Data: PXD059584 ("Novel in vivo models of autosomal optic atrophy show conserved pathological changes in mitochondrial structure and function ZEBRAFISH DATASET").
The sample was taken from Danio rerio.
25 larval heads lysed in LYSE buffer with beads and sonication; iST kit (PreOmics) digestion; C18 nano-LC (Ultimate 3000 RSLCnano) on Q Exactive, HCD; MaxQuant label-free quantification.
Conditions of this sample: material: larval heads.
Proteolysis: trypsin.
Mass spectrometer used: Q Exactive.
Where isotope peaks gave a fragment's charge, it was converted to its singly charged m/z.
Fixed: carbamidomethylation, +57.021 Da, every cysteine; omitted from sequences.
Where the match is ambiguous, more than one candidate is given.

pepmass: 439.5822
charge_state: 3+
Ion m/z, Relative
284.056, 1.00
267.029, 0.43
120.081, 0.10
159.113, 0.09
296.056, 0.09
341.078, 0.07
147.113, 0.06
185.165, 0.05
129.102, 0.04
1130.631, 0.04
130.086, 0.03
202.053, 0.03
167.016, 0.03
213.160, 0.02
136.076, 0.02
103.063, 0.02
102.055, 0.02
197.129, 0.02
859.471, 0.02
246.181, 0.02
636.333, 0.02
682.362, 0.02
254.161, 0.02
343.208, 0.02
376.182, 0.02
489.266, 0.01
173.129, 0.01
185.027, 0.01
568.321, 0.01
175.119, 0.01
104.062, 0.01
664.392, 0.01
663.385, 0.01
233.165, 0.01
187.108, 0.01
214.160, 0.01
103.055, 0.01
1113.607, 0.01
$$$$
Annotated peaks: 147.113 -> y1 +K, 246.181 -> y2 +V, 1130.631 -> y9, 187.108 -> b2 +SV, 343.208 -> b3 +R, 568.321 -> b5 +PQ, 682.362 -> b6 +N, 129.102 -> y1-H2O, 130.086 -> y1-NH3, 859.471 -> y7-H2O, 1113.607 -> y9-NH3, 159.113 -> a2, 102.055 -> imm. E, 120.081 -> imm. F
ID: SVRPQNFELVK (very strong, 99%)
Mods: none
Chemical formula: C59H97N17O17
Calculated mass: 1315.7248 Da
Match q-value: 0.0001
Protein match: Matrilin-4 isoform X1 (matn4, A0AC58JRA4)
Organism: Danio rerio
Order taken from the database: S1-V2, P4-Q5, F7-L9